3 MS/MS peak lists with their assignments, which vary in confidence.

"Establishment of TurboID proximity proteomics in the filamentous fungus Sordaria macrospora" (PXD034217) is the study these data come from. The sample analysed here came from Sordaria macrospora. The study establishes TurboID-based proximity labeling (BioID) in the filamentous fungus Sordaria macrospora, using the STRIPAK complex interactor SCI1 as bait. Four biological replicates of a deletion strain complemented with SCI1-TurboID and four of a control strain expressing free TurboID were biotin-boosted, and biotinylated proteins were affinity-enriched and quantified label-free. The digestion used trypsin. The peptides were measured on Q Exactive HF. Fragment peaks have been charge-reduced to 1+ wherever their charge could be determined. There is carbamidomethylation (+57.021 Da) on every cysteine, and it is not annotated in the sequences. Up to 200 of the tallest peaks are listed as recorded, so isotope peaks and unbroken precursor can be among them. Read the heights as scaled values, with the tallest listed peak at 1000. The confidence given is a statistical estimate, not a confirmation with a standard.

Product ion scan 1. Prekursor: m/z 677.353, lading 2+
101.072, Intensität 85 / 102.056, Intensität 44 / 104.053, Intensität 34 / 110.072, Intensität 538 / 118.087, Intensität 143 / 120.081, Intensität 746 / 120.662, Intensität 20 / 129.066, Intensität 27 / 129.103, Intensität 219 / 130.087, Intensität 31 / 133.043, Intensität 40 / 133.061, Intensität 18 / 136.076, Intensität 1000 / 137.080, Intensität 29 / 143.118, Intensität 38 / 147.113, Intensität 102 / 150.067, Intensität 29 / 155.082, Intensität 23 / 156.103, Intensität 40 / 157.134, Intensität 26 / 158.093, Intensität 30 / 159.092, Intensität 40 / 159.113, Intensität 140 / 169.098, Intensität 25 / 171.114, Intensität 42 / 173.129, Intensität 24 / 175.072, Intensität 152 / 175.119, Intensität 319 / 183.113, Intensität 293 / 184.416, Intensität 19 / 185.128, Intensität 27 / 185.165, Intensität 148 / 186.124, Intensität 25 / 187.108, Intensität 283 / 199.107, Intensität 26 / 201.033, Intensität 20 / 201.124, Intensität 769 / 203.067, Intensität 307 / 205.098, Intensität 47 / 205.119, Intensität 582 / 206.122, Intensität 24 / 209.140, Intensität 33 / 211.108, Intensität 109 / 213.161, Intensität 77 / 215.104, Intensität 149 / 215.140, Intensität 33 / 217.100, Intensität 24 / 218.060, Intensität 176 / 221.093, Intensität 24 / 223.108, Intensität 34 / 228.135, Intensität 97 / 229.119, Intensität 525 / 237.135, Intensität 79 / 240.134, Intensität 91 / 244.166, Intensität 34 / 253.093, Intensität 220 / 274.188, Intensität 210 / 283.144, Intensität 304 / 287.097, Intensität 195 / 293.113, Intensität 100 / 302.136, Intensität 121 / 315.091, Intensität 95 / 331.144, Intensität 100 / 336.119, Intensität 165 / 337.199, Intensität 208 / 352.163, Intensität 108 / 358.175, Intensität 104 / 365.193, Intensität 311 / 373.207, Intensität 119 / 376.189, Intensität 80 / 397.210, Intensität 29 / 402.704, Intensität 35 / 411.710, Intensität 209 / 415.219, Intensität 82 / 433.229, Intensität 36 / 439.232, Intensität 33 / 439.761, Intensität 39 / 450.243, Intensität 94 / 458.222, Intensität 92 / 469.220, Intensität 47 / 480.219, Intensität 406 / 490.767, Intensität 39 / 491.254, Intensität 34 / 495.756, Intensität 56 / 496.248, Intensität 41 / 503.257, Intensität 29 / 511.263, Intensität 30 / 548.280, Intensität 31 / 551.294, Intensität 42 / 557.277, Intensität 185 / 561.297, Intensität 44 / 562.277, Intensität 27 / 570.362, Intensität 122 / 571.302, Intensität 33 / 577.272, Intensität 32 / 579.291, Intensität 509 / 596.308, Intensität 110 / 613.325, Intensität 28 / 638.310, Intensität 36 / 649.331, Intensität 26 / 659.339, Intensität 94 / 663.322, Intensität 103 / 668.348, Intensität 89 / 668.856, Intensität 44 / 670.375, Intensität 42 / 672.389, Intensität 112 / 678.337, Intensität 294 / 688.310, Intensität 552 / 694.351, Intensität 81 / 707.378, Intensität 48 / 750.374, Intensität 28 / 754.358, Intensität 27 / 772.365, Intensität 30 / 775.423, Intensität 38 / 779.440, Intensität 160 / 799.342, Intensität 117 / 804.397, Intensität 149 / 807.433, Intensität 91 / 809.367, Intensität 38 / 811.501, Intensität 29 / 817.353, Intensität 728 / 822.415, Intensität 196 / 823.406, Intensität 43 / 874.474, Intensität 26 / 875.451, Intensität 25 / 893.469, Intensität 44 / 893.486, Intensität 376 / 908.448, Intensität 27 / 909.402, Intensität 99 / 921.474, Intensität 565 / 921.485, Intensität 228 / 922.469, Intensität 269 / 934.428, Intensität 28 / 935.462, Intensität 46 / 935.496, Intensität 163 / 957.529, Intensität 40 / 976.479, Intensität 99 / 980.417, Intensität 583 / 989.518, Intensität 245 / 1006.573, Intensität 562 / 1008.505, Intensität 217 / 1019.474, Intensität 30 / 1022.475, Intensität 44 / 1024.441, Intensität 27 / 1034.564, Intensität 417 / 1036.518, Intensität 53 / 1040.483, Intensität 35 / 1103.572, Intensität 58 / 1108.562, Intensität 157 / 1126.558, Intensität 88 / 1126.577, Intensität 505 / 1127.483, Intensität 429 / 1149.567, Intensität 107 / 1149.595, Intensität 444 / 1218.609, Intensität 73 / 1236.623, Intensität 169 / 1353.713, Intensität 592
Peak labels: 101.072: a2, 110.072: imm H, 118.087: y1, 129.066: b2, 187.108: y2-18, 205.119: y2, 206.122: y2 13C, 228.135: b3, 302.136: y3-18, 337.199: a4, 352.163: int VHD, 365.193: b4, 402.704: b8-18^2, 411.710: b8^2, 415.219: y4-18, 433.229: y4, 458.222: int DVKD, 480.219: b5, 551.294: a6, 579.291: b6, 613.325: y11^2, 668.348: p-18^2, 707.378: b7, 775.423: y7, 804.397: b8-18, 822.415: b8, 893.486: a9, 921.474: b9, 922.469: b9 13C, 989.518: y9, 1006.573: a10, 1034.564: b10, 1108.562: y10-18, 1126.577: y10, 1149.595: b11, 1218.609: b12-18, 1236.623: b12, 1353.713: p
Possible sequences:
  GAVHDVKDVLDSV (prob. 0.99)
From protein: Dermcidin (DCD, P81605)

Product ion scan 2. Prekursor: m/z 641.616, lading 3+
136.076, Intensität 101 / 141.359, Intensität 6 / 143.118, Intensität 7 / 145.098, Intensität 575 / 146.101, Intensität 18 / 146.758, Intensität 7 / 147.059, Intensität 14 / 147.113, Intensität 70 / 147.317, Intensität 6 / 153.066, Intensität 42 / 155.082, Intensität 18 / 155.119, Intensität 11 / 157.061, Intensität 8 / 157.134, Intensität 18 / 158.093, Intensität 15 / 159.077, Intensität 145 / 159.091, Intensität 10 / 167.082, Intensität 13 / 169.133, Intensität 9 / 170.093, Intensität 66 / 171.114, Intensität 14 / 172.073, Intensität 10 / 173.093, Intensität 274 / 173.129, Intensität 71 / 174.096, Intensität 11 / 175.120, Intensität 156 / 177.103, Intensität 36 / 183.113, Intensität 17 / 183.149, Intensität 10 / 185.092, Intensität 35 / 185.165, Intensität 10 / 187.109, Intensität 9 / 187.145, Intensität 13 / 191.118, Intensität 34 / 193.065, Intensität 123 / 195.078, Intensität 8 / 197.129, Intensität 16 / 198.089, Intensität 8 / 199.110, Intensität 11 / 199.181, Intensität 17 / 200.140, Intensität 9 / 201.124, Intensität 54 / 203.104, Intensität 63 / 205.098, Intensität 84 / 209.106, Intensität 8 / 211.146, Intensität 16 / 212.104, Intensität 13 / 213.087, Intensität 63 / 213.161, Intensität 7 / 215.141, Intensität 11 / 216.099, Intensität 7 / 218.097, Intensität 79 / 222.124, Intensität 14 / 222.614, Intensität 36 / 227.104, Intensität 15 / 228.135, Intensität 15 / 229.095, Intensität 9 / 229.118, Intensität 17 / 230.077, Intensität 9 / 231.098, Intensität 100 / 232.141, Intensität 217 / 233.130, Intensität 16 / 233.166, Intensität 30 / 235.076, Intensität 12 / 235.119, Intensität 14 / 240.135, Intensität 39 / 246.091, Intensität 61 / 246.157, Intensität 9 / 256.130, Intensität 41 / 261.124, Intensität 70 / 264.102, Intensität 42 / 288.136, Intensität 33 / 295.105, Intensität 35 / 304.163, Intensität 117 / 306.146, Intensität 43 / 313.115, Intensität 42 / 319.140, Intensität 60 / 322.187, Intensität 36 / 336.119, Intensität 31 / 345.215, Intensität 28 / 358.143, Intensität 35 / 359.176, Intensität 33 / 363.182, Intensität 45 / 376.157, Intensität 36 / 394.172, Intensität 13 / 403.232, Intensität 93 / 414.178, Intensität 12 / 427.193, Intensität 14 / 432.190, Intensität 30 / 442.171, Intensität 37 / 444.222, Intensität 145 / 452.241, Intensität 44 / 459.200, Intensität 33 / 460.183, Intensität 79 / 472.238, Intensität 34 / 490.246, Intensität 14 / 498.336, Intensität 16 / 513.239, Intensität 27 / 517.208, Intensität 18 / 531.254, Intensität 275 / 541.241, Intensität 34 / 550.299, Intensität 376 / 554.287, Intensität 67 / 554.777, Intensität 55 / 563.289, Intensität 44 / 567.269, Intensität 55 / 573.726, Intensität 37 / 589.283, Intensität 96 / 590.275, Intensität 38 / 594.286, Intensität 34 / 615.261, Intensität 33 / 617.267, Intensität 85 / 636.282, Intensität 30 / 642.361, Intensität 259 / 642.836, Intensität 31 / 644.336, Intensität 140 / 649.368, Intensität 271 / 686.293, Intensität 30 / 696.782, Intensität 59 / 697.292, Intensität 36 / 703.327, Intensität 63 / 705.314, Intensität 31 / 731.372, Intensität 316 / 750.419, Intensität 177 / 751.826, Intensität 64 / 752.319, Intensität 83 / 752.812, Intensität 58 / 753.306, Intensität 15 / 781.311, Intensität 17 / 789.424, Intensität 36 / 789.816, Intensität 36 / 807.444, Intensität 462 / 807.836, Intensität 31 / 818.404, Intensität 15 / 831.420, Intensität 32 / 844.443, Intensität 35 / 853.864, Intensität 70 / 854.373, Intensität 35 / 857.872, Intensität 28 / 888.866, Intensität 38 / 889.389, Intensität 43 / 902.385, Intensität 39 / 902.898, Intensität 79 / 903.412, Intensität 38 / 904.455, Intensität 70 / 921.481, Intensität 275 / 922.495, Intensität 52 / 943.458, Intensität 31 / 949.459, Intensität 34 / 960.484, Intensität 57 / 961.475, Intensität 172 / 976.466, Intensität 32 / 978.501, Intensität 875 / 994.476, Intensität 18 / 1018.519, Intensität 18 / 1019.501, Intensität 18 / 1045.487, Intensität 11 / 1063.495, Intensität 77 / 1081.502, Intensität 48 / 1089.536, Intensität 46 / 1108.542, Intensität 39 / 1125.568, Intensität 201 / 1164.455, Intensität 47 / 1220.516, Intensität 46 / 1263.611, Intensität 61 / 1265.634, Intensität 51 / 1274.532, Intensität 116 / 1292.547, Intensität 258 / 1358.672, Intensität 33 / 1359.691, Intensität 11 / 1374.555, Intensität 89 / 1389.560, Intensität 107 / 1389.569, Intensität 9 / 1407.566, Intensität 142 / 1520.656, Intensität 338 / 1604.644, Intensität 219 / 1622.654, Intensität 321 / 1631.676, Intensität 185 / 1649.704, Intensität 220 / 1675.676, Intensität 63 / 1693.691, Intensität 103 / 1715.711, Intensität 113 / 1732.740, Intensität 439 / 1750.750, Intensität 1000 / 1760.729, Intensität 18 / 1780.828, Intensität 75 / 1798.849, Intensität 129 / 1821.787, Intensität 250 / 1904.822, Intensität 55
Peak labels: 145.098: a2, 146.101: a2 13C, 147.113: y1, 155.082: b2-18, 173.093: b2, 174.096: b2 13C, 199.110: int PE-28, 201.124: int ID-28, 203.104: int TE-28, 212.104: int NP, 213.087: int TE-18, 227.104: int PE, 229.118: int ID, 231.098: int TE, 256.130: b3-18, 589.283: y5, 686.293: y6-17, 703.327: y6, 751.826: y12-18^2, 752.319: y12-17^2, 831.420: y7, 888.866: b15^2, 902.385: y15-18^2, 960.484: y8-18, 1220.516: b10, 1274.532: y10-18, 1292.547: y10, 1389.560: y11-18, 1407.566: y11, 1520.656: y12, 1649.704: y13, 1732.740: y14-18, 1750.750: y14, 1821.787: y15
Possible sequences:
  TATEIDFEFKNPESEK + a calcium ion in place of two protons (+37.947 Da) (site open) (prob. 0.85)
  TATEIDEFFKNPESEK plus a calcium ion in place of two protons (+37.947 Da), site not determined (prob. 0.05)
The order of two neighbouring residues is in doubt.
From protein: Biotin carboxylase (SMACR_09567, A0A8S8ZG96)

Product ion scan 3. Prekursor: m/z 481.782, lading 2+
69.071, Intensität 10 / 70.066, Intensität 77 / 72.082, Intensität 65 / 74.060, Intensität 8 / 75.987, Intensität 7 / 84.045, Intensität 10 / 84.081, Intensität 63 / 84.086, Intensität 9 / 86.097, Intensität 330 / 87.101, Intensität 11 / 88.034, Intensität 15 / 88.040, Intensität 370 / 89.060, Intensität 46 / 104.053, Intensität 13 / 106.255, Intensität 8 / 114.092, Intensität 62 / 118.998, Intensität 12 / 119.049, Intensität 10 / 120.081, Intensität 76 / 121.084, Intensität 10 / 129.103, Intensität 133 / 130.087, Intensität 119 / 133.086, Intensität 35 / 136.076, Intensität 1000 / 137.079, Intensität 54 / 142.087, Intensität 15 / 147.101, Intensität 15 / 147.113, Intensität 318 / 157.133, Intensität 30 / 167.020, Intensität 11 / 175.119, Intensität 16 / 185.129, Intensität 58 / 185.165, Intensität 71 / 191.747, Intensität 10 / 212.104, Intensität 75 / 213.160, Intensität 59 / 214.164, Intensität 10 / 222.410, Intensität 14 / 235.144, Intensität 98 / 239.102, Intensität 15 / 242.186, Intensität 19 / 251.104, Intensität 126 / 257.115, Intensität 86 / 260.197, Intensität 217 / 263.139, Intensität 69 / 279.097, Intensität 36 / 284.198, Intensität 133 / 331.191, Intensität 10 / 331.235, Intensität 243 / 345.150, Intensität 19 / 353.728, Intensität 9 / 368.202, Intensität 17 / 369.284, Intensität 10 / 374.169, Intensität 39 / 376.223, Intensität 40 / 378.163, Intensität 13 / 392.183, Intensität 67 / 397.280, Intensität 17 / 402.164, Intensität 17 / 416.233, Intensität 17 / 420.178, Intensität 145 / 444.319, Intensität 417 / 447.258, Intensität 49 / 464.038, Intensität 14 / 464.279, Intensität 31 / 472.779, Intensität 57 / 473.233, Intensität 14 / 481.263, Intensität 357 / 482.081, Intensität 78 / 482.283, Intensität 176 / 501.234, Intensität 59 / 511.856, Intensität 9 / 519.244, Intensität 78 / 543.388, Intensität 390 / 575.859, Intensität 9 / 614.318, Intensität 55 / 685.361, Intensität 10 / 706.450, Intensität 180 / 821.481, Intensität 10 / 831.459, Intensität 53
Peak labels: 72.082: imm V, 84.081: imm K-17, 86.097: imm L/I, 87.101: imm L/I 13C, 88.040: imm D, 114.092: a1, 129.103: y1-18, 130.087: y1-17, 136.076: imm Y, 137.079: imm Y 13C, 142.087: b1, 147.113: y1, 157.133: int LA-28, 185.129: int LA, 185.165: int VL-28, 213.160: int VL, 214.164: int VL 13C, 235.144: int YV-28, 239.102: b2-18, 242.186: y2-18, 251.104: int DY-28, 257.115: b2, 260.197: y2, 263.139: int YV, 279.097: int DY, 284.198: int VLA, 331.235: y3, 353.728: y6^2, 376.223: int YVL, 392.183: a3, 397.280: int VLAL, 402.164: b3-18, 420.178: b3, 444.319: y4, 447.258: int YVLA, 472.779: p-18^2, 501.234: b4-18, 519.244: b4, 543.388: y5, 614.318: b5-18, 685.361: b6-18, 706.450: y6, 821.481: y7
Possible sequences:
  (+27.99)-LDYVLALK (prob. 0.80)